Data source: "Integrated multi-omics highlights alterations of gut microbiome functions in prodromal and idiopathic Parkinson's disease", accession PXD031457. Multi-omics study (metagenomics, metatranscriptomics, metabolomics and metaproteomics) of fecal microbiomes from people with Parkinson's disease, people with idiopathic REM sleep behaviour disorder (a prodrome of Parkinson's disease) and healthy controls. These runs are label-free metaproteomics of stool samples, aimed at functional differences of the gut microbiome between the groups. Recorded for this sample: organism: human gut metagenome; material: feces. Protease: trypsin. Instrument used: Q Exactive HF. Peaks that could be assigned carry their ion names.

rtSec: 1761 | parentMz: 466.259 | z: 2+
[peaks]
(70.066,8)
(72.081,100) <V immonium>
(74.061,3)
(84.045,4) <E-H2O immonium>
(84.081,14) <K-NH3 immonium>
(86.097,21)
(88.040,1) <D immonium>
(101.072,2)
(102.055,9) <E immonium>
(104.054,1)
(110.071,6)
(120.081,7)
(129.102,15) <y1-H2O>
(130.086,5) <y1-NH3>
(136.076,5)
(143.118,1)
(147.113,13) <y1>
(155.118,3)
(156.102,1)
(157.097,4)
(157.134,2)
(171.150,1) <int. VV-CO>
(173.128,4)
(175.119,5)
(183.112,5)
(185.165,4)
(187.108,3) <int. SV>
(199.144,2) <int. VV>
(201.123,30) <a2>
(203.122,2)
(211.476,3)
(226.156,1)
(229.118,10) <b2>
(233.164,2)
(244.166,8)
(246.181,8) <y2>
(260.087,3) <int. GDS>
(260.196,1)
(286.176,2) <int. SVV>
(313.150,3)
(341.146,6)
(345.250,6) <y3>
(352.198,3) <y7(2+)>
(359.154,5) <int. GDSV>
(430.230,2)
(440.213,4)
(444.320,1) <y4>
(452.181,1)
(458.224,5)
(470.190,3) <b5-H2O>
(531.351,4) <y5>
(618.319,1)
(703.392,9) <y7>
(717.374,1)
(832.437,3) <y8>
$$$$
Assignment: VEGDSVVVK [confident, 99%]
Modifications: none
Formula: C40H70N10O15
Matched intensity: 67%
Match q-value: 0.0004
Precursor neutral mass: 930.503 Da